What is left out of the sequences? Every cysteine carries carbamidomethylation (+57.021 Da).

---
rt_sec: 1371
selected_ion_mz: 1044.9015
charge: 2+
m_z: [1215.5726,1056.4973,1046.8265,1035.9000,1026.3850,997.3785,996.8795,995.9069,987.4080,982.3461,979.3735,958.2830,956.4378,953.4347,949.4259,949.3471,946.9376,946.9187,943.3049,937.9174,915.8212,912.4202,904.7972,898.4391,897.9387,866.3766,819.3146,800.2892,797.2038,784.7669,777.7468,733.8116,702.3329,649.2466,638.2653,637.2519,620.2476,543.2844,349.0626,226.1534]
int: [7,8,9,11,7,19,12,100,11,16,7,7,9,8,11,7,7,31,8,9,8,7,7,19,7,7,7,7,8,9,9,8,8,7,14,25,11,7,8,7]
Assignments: 637.2519 (y5) | 819.3146 (y7-H2O) | 912.4202 (y16-H3PO4++) | 800.2892 (b7-H3PO4) | 1026.3850 (b9-H3PO4) | 995.9069 (precursor-H3PO4++) | 1035.9000 (precursor-H2O++)
Possible sequences:
1) S[+79.9663]PLEHSS[+79.9663]PEKEAPS[+79.9663]PEK, probability 50%
2) S[+79.9663]PLEHS[+79.9663]SPEKEAPS[+79.9663]PEK, probability 20%
Precursor neutral mass: 2087.788 Da

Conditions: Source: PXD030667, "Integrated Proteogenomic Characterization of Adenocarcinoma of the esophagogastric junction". Species: Homo sapiens. Digestion enzyme: trypsin. Instrument | autoflex.